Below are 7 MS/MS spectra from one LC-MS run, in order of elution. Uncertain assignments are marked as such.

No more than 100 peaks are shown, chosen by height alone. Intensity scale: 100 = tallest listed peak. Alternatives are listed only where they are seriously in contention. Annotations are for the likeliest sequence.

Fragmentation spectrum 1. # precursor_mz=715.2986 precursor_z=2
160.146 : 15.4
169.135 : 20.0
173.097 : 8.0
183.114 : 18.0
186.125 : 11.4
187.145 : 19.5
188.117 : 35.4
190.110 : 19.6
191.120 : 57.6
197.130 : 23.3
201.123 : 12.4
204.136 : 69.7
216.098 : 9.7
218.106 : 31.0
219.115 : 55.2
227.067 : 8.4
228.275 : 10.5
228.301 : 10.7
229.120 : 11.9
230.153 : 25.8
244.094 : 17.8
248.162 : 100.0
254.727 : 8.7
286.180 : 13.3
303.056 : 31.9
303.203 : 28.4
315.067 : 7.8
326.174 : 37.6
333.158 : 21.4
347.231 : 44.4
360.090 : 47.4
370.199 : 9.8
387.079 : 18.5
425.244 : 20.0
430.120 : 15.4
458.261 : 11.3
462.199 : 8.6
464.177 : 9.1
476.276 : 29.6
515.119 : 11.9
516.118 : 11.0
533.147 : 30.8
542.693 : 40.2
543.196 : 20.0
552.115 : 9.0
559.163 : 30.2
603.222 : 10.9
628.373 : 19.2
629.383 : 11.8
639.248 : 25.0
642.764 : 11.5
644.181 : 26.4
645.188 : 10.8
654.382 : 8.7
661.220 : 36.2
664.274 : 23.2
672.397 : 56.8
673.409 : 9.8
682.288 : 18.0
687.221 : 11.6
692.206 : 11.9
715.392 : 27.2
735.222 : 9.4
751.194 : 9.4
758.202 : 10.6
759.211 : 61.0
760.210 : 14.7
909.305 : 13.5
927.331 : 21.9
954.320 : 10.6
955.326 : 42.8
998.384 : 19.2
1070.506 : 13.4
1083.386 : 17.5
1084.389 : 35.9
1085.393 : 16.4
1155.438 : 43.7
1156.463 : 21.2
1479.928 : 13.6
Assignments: 248.16 y2; 347.23 y3; 476.28 y4; 672.40 y6; 219.12 b2; 333.16 b3; 515.12 b4; 758.20 b6; 954.32 b8; 230.15 y2-H2O; 458.26 y4-H2O; 654.38 y6-H2O; 191.12 a2; 326.17 internal-PVE; 425.24 internal-PVEV
Match: FANEQDPVEVTK and an iron(III) ion in place of three protons (+52.911 Da), position not fixed by the fragments
Probability: 90%

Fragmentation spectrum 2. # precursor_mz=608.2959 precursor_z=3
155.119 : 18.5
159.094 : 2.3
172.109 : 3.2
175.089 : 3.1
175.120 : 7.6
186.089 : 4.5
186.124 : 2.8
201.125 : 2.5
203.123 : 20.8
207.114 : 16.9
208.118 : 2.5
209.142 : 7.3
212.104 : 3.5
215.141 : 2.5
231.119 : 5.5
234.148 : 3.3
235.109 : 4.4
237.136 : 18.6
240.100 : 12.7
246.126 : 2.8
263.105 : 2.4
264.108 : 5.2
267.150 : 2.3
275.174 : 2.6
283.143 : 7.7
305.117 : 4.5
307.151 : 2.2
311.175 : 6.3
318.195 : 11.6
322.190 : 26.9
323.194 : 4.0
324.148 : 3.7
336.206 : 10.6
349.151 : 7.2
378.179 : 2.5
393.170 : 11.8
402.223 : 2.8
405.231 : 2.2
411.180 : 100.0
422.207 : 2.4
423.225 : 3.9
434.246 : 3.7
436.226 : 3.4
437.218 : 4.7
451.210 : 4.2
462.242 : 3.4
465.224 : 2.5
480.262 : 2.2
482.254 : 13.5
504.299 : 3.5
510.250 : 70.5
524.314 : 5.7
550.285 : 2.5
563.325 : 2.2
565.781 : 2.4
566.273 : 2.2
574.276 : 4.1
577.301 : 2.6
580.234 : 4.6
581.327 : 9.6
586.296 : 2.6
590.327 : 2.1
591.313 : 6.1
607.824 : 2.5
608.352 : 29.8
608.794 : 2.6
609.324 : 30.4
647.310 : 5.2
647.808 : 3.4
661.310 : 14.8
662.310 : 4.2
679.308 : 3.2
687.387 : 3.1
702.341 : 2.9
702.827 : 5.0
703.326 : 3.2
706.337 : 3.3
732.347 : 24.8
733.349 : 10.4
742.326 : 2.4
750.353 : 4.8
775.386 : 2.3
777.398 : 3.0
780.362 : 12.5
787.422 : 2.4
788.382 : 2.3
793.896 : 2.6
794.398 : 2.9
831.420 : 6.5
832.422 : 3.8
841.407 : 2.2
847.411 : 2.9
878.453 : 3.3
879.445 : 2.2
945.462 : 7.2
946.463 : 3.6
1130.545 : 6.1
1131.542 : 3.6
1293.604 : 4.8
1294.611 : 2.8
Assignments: 175.12 y1; 322.19 y2; 437.22 y3; 574.28 y4; 661.31 y5; 732.35 y6; 831.42 y7; 945.46 y8; 1130.55 y10; 565.78 y10++; 1293.60 y11; 647.31 y11++; 775.39 y13++; 402.22 b3; 702.34 y12-H2O++; 702.83 y12-NH3++; 246.13 a2; 323.19 y2 isotope; 647.81 y11++ isotope; 662.31 y5 isotope; 703.33 y12-NH3++ isotope; 733.35 y6 isotope; 832.42 y7 isotope; 946.46 y8 isotope; 1131.54 y10 isotope; 1294.61 y11 isotope
Match: (+43.01)-VMKQYGQNVASHDFR
Probability: 85%

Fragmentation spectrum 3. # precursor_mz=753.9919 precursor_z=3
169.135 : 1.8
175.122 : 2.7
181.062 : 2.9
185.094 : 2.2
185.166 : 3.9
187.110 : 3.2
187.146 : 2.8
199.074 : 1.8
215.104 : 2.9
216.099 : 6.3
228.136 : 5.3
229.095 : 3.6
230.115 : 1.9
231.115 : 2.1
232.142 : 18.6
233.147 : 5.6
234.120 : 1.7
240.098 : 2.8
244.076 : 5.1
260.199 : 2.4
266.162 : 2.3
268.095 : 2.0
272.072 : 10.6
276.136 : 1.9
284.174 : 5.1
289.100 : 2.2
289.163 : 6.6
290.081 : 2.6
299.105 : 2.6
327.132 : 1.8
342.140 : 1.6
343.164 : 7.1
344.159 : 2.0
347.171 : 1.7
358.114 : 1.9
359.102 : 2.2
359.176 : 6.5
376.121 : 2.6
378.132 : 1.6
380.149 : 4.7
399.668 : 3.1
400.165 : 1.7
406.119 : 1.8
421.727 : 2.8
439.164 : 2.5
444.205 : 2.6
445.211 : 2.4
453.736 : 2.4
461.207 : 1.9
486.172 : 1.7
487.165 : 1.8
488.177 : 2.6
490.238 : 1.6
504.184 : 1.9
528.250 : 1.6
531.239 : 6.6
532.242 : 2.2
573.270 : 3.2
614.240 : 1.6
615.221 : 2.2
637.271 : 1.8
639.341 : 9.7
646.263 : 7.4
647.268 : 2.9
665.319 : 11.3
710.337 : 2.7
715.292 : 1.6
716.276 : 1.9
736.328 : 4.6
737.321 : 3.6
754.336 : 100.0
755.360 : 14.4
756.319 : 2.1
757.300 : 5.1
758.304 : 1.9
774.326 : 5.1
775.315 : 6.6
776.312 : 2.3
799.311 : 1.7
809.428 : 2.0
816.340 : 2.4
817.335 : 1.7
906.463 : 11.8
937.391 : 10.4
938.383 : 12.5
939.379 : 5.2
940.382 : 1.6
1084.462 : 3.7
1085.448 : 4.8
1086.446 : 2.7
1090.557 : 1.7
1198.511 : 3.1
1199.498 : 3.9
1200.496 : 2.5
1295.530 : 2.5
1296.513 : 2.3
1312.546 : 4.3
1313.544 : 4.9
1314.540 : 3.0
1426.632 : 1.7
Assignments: 284.17 y2; 444.21 y3; 531.24 y4; 646.26 y5; 774.33 y6; 937.39 y7; 1084.46 y8; 1198.51 y9; 1313.54 y10; 1426.63 y11; 289.10 b2; 504.18 b4; 266.16 y2-H2O; 756.32 y6-H2O; 757.30 y6-NH3; 1295.53 y10-H2O; 1296.51 y10-NH3; 272.07 b2-NH3; 358.11 b3-H2O; 359.10 b3-NH3; 486.17 b4-H2O; 487.17 b4-NH3; 614.24 b5-H2O; 615.22 b5-NH3; 715.29 b6-H2O; 716.28 b6-NH3; 816.34 b7-H2O; 343.16 internal-LN(+0.98)N; 344.16 internal-SQQ; 445.21 internal-SQQT; 532.24 y4 isotope; 647.27 y5 isotope; 758.30 y6-NH3 isotope; 1314.54 y10 isotope
Match: QC(+57.02)SQQTTLN(+0.98)NFYQDSC(+57.02)HK
Probability: 55%
Other candidates: QC(+57.02)SQQTTLNN(+0.98)FYQDSC(+57.02)HK [30%]; QC(+57.02)SQQTTLNNFYQDSC(+57.02)HK picked at isotope +1 [10%]

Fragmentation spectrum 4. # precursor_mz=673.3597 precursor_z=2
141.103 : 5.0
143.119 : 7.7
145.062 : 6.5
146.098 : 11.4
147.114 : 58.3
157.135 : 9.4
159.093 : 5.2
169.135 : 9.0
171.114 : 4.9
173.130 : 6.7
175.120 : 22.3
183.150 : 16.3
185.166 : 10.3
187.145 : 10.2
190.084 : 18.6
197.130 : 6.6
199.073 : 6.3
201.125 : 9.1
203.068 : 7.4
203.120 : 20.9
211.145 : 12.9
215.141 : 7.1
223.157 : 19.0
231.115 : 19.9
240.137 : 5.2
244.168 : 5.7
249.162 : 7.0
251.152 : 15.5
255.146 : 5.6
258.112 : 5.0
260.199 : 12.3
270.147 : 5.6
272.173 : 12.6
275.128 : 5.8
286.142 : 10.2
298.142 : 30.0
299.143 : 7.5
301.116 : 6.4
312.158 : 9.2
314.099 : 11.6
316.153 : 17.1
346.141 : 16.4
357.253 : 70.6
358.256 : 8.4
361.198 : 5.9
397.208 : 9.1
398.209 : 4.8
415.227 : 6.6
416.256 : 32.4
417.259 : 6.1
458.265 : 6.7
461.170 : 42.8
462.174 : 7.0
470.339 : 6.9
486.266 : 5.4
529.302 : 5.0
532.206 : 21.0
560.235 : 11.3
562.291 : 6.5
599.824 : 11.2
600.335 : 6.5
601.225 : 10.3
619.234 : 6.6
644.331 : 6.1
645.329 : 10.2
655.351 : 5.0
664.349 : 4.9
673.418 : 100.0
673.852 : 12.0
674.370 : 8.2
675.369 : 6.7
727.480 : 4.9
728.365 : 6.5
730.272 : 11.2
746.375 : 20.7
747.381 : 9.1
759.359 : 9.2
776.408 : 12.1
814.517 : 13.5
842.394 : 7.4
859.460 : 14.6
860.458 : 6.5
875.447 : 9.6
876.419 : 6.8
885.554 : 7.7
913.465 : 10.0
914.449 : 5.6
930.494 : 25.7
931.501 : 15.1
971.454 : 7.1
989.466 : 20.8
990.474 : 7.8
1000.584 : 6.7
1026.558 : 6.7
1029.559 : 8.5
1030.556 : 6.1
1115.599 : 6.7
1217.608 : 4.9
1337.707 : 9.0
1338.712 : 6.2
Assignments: 147.11 y1; 260.20 y2; 357.25 y3; 470.34 y4; 727.48 y6; 814.52 y7; 885.55 y8; 1000.58 y9; 1115.60 y10; 231.12 b2; 346.14 b3; 461.17 b4; 532.21 b5; 619.23 b6; 989.47 b9; 601.23 b6-H2O; 730.27 b7-H2O; 971.45 b9-H2O; 146.10 a1; 203.12 a2; 664.35 p-H2O++; 458.27 internal-SEKI; 358.26 y3 isotope; 462.17 b4 isotope; 990.47 b9 isotope
Match: (+26.02)-FGDDASEKIPLK
Probability: 65%

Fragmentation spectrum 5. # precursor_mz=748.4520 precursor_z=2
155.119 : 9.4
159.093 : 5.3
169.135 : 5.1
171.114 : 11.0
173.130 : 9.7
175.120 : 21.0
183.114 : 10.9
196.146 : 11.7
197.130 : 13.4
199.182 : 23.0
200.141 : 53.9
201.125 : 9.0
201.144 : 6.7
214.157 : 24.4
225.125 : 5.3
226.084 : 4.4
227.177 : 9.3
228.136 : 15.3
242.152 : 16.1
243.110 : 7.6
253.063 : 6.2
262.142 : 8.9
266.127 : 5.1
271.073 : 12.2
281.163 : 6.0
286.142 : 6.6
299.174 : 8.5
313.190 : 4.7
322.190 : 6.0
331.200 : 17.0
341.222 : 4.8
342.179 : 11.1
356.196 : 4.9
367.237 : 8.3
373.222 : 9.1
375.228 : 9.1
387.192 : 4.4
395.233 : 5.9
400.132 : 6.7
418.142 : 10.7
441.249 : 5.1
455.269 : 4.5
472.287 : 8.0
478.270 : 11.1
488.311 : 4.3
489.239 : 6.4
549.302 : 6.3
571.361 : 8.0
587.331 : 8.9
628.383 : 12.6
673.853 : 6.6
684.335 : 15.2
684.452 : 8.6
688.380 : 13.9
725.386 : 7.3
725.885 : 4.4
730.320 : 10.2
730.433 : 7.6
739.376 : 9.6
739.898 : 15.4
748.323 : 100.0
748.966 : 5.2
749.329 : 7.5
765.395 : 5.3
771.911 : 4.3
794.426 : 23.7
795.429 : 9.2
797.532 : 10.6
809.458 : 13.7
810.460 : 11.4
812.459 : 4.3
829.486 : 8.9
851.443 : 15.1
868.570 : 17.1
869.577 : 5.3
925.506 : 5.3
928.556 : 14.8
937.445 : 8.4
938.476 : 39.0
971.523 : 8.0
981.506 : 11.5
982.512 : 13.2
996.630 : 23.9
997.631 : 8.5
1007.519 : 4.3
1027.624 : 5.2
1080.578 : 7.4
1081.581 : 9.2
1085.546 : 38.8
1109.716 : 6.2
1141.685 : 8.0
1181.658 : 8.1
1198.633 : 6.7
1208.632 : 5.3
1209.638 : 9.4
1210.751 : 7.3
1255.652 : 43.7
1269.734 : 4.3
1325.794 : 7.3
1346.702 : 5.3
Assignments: 175.12 y1; 373.22 y3; 472.29 y4; 571.36 y5; 684.45 y6; 797.53 y7; 868.57 y8; 996.63 y9; 1109.72 y10; 1210.75 y11; 1325.79 y12; 171.11 b1; 286.14 b2; 387.19 b3; 812.46 b7; 356.20 y3-NH3; 455.27 y4-NH3; 869.58 y8 isotope; 997.63 y9 isotope
Match: (+42.01)-KDTIQALIVVPTR
Probability: 80%
Other candidates: K(+42.01)DTIQALIVVPTR [5%]

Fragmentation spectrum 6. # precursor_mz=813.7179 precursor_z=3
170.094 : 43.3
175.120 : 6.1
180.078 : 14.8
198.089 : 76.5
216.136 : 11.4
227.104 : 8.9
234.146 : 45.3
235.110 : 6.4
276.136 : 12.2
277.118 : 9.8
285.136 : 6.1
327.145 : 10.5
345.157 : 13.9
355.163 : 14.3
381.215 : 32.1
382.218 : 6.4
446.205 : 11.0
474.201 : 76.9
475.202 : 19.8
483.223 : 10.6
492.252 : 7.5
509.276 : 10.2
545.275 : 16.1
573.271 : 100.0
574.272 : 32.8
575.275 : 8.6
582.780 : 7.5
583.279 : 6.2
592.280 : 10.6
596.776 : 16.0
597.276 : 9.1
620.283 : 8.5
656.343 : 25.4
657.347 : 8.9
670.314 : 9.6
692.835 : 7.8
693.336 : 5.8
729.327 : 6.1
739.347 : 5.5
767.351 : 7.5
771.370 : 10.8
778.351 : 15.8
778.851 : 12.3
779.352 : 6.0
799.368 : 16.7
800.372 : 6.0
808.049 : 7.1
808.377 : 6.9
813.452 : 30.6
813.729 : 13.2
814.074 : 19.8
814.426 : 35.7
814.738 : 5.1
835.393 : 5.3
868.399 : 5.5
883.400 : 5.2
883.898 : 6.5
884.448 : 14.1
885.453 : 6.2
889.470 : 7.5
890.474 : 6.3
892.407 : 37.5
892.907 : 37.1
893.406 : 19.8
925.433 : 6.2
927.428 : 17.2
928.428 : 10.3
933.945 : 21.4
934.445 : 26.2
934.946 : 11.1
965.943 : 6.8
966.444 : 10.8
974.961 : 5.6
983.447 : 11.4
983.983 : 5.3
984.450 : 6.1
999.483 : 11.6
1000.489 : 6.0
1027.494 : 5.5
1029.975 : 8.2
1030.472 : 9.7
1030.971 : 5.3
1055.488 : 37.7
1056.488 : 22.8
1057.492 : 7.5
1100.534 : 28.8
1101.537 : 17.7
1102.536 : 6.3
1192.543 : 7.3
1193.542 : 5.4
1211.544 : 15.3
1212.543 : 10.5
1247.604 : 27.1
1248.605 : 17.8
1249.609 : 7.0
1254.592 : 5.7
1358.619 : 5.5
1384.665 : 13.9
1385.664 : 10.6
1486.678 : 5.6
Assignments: 234.15 y2; 381.22 y3; 509.28 y4; 656.34 y5; 771.37 y6; 999.48 y8; 1100.53 y9; 1247.60 y10; 1384.67 y11; 692.84 y11++; 933.95 y15++; 198.09 b2; 345.16 b3; 474.20 b4; 573.27 b5; 799.37 b7; 927.43 b8; 1055.49 b9; 1192.54 b10; 596.78 b10++; 778.35 b13++; 892.41 b15++; 965.94 b16++; 1029.98 b17++; 216.14 y2-H2O; 492.25 y4-NH3; 925.43 y15-NH3++; 180.08 b2-H2O; 327.15 b3-H2O; 883.40 b15-H2O++; 883.90 b15-NH3++; 170.09 a2; 446.21 a4; 545.28 a5; 1027.49 a9; 808.05 p-NH3+++; 227.10 internal-PE; 235.11 internal-FS; 276.14 internal-FQ; 277.12 internal-FE; 285.14 internal-HF; 355.16 internal-PEQ; 483.22 internal-PEQQ; 620.28 internal-PEQQH; 767.35 internal-PEQQHF; 382.22 y3 isotope; 475.20 b4 isotope; 574.27 b5 isotope; 575.28 b5 2nd isotope; 597.28 b10++ isotope; 657.35 y5 isotope; 693.34 y11++ isotope; 778.85 b13++ isotope; 779.35 b13++ 2nd isotope; 800.37 b7 isotope; 808.38 p-NH3+++ isotope; 892.91 b15++ isotope; 893.41 b15++ 2nd isotope; 928.43 b8 isotope; 934.45 y15++ isotope; 934.95 y15++ 2nd isotope; 966.44 b16++ isotope; 1000.49 y8 isotope; 1030.47 b17++ isotope; 1030.97 b17++ 2nd isotope; 1056.49 b9 isotope; 1057.49 b9 2nd isotope; 1101.54 y9 isotope; 1102.54 y9 2nd isotope; 1193.54 b10 isotope; 1248.61 y10 isotope; 1249.61 y10 2nd isotope; 1385.66 y11 isotope
Match: QS(-18.01)FEVPEQQHFTDLDFQFSK
Probability: 85%

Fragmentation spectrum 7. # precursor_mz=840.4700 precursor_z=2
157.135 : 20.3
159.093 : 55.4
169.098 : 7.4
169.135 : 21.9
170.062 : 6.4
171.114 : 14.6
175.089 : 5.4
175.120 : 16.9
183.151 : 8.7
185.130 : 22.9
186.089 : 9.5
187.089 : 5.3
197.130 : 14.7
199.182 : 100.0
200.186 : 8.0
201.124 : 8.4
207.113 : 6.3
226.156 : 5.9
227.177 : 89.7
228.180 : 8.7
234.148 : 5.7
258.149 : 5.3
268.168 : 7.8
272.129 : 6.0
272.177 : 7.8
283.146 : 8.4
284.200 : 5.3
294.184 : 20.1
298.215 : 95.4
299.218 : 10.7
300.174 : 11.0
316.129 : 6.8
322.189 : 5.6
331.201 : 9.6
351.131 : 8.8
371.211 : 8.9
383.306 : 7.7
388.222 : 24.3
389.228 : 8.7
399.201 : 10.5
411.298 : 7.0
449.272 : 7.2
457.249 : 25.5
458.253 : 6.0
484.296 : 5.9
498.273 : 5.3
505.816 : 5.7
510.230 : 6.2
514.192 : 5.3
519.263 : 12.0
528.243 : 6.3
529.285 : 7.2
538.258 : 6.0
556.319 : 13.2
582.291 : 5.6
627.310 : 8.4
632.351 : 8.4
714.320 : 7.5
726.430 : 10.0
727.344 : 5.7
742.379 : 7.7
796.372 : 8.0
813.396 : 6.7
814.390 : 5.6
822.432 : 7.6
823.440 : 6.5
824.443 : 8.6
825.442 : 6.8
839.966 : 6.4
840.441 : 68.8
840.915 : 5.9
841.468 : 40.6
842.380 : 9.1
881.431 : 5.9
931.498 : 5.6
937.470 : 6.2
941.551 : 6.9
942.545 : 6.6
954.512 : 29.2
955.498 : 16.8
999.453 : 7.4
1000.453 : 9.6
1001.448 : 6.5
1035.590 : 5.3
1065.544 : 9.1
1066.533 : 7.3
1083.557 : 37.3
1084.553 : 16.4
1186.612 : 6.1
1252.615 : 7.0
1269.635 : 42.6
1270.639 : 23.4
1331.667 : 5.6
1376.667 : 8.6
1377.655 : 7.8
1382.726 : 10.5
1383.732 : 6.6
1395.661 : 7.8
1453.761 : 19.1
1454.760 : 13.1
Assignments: 294.18 y2; 457.25 y3; 556.32 y4; 1083.56 y8; 1269.64 y9; 1382.73 y10; 1453.76 y11; 227.18 b2; 298.22 b3; 411.30 b4; 726.43 b6; 954.51 b8; 1065.54 y8-H2O; 1066.53 y8-NH3; 1252.62 y9-NH3; 199.18 a2; 383.31 a4; 157.14 internal-IA-CO; 185.13 internal-IA; 272.18 internal-LW-CO; 300.17 internal-LW; 371.21 internal-ALW; 399.20 internal-NNK(+42.01); 484.30 internal-IALW; 498.27 internal-NNK(+42.01)V; 528.24 internal-ENNK(+42.01); 159.09 immonium W; 200.19 a2 isotope; 228.18 b2 isotope; 299.22 b3 isotope; 458.25 y3 isotope; 1084.55 y8 isotope; 1270.64 y9 isotope; 1383.73 y10 isotope; 1454.76 y11 isotope
Match: LIALWENNK(+42.01)VYFK
Probability: 90%

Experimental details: Organism of origin: Bombyx mori. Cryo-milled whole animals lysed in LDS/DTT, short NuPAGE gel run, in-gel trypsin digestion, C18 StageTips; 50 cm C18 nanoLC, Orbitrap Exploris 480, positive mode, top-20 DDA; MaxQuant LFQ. The sample: material: whole animal; time: egg, freshly laid (white); stage: egg. The peptides come from proteins digested with trypsin. Instrument: Orbitrap Exploris 480; fragmentation: HCD.